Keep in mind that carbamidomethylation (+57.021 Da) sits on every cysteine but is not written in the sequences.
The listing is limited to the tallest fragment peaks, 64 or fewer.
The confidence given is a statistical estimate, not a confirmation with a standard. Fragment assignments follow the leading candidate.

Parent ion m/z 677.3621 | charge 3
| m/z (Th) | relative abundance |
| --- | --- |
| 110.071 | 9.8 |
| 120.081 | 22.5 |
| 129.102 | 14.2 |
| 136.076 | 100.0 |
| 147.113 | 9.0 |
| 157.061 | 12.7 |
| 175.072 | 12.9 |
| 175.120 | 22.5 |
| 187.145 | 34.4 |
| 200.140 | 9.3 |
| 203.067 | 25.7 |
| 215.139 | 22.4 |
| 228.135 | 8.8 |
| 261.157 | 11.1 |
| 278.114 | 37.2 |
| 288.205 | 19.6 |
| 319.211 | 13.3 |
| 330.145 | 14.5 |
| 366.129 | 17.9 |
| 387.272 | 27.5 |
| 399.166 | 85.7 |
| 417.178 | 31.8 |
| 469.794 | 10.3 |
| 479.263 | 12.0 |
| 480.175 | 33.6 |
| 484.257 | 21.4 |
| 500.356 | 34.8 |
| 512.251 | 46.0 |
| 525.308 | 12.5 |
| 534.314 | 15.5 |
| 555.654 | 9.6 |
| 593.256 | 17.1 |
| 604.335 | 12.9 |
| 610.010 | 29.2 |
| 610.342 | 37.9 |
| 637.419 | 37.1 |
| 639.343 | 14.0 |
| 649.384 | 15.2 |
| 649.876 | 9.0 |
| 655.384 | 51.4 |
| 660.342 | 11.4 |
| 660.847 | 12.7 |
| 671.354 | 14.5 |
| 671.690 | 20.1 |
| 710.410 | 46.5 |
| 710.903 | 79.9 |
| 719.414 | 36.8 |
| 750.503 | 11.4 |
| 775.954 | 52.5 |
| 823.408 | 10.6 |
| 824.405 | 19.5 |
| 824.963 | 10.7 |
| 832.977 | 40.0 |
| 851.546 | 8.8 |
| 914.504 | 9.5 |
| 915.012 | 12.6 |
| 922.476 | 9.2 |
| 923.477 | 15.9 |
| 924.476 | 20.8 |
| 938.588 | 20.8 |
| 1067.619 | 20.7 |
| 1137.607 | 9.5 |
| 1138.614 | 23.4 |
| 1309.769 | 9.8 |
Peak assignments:
175.120: y_1
288.205: y_2
387.272: y_3
500.356: y_4
637.419: y_5
319.211: y_5 2+
750.503: y_6
851.546: y_7
938.588: y_8
469.794: y_8 2+
1067.619: y_9
534.314: y_9 2+
775.954: y_13 2+
915.012: y_15 2+
639.343: y_16 3+
593.256: b_5
525.308: y_9-H2O 2+
710.410: y_12-NH3 2+
366.129: internal SDY
480.175: internal SDYN
110.071: H immonium
136.076: Y immonium
ID: LSDYNIQKESTLHLVLR selected as M+1 - 85%; else something else - 15%
Modified residues: none
Theoretical neutral mass: 2028.1004 Da
Share of listed intensity explained: 37%
Bond coverage: 13 of 16
Neutral mass: 2029.064 Da (M+1 peak)
Residues whose order the peaks leave open: D3-Y4, I6-K8

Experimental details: The biological material was derived from Homo sapiens. The data were collected using HCD fragmentation.